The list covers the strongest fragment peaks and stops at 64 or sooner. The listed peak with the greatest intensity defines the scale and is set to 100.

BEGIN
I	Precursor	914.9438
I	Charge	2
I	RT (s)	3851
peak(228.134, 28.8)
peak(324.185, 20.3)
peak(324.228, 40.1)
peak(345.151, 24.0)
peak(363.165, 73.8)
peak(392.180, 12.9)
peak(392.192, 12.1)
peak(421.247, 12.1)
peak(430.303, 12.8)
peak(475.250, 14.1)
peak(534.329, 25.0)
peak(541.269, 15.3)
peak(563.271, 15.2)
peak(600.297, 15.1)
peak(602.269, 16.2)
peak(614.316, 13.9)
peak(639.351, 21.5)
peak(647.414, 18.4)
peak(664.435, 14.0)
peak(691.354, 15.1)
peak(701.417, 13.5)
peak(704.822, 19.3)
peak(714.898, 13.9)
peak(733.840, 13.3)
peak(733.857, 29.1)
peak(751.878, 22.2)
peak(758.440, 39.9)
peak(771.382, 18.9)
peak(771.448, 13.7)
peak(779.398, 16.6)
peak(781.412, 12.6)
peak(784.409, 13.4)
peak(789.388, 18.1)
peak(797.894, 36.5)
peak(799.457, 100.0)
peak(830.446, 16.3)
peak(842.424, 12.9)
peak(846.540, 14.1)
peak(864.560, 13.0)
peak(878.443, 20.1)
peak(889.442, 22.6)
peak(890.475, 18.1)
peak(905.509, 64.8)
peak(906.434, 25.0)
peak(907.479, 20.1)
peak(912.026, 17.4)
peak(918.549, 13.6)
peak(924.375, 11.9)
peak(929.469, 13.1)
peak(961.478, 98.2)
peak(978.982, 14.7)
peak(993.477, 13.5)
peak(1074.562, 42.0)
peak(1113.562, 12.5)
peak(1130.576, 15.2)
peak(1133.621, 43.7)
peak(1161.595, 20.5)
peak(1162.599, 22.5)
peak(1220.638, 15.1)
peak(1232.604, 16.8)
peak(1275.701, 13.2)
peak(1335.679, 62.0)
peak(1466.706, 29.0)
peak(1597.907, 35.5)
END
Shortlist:
  FSQMN[Deamidated]SDLFGGVDAIVK: 99%
Calculated mass: 1827.8713 Da | Error: +1.0 ppm | Backbone bonds with an ion: 9 of 16 | Observed mass: 1827.873 Da | Stretches of unproven order: F1-S2, D7-L8, G11-D13, A14-K17
Peak labels:
  345.15 b3-H2O
  363.17 b3
  430.30 y4
  701.42 y7
  733.86 y14^2+
  758.44 y8
  789.39 y15-NH3^2+
  797.89 y15^2+
  905.51 y9
  906.43 p-NH3^2+
  924.38 b8
  1133.62 y11
  1220.64 y12
  1335.68 y13
  1466.71 y14

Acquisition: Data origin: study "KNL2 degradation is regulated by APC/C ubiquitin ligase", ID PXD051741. Source species: Arabidopsis thaliana. Sample conditions: extract: IgG bead affinity purification, in-gel tryptic digest. The sample was digested using trypsin. Note that the instrument was maXis.